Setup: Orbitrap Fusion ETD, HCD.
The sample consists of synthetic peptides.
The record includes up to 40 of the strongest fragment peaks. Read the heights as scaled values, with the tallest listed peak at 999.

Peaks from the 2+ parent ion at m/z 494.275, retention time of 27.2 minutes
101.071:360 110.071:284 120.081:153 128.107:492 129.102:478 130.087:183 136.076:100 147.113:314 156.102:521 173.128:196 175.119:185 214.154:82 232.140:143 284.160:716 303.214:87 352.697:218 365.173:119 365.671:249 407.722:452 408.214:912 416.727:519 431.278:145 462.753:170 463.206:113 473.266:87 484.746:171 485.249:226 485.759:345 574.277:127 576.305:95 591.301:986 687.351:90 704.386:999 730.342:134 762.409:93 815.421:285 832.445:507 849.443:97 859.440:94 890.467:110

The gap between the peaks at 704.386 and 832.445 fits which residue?
Subtraction gives 128.059, which matches the residue mass of glutamine (Q) (128.059).

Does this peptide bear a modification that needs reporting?
Yes, the peptide bears acetylation on the N-terminus and carbamidomethylation on C4.

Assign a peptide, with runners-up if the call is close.
[Acetyl]-LQIC[Carbamidomethyl]QRK [probable, 90%]

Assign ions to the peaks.
704.386,y_5
591.301,y_4
408.214,y_6-NH3 2+
284.160,b_2
156.102,b_1
416.727,y_6 2+
832.445,y_6
128.107,a_1
129.102,y_1-H2O
101.071,Imm-Q
485.759,precursor-NH3 2+
147.113,y_1
815.421,y_6-NH3
352.697,y_5 2+
130.087,y_1-NH3
574.277,y_4-NH3
303.214,y_2

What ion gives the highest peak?
The ion at m/z 704.386 is y_5, corresponding to the last 5 residues (ICQRK), charge 1+.

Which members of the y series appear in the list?
y1, y2, y4, y5 and y6.

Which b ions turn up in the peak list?
b1 and b2.

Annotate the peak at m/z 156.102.
m/z 156.102 = b_1; the first residue (L), charge 1+.